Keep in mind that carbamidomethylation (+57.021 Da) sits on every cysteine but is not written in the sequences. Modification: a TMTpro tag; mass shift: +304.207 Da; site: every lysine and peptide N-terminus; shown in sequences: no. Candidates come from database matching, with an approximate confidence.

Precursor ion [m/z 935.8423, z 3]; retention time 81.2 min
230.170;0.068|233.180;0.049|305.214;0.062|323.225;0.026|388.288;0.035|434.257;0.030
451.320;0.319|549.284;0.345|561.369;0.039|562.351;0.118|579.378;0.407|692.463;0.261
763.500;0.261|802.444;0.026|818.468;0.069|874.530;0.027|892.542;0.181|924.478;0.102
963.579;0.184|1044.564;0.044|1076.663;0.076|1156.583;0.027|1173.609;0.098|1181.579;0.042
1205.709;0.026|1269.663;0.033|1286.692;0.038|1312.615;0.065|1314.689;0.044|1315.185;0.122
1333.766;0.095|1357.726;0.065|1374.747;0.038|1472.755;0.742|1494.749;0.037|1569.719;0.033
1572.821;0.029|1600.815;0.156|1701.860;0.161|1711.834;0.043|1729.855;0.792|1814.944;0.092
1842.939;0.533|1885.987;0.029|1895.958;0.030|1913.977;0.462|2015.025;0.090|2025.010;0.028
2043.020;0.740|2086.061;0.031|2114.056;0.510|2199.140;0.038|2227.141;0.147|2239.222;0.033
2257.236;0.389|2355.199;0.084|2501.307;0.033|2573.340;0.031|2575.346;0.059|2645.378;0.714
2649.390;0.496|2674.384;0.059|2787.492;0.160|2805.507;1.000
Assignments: {"451.32": "y1 +K", "579.38": "y2 +Q", "692.46": "y3 +I", "763.50": "y4 +A", "892.54": "y5 +E", "963.58": "y6 +A", "1076.66": "y7 +L", "1205.71": "y8 +E", "1333.77": "y9 +Q", "2257.24": "y17", "434.26": "b1 +E", "549.28": "b2 +D", "818.47": "b4 +IR", "1044.56": "b6 +PE", "1173.61": "b7 +E", "1286.69": "b8 +I", "1357.73": "b9 +A", "1472.76": "b10 +D", "1600.82": "b11 +Q", "1729.86": "b12 +E", "1842.94": "b13 +L", "1913.98": "b14 +A", "2043.02": "b15 +E", "2114.06": "b16 +A", "2227.14": "b17 +I", "2355.20": "b18 +Q", "561.37": "y2-H2O", "562.35": "y2-NH3", "874.53": "y5-H2O", "2239.22": "y17-H2O", "1156.58": "b7-NH3", "1269.66": "b8-NH3", "1711.83": "b12-H2O", "1895.96": "b14-H2O", "2025.01": "b15-H2O", "1572.82": "a11", "1701.86": "a12", "1814.94": "a13", "1885.99": "a14", "2015.03": "a15", "2086.06": "a16", "2199.14": "a17", "2805.51": "p", "305.21": "intact tag"}
Top hit: EDIRPEEIADQELAEAIQK - 0.99
Calculated monoisotopic mass: 2804.5053 Da
Bond coverage: 16 of 18
Species: Rattus norvegicus
Measured neutral mass: 2804.505 Da
Stretches of unproven order: I3-R4, P5-E6

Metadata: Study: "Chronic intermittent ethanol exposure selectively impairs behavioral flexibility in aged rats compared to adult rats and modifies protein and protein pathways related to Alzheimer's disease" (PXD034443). The sample comes from Rattus norvegicus. Experimental condition: material: hippocampus; time: aged (70 weeks old at start); tmt mix: ethanol gavage and water gavage rats; fraction: 11. Protease for the digest: trypsin. Instrument of acquisition: Q Exactive HF.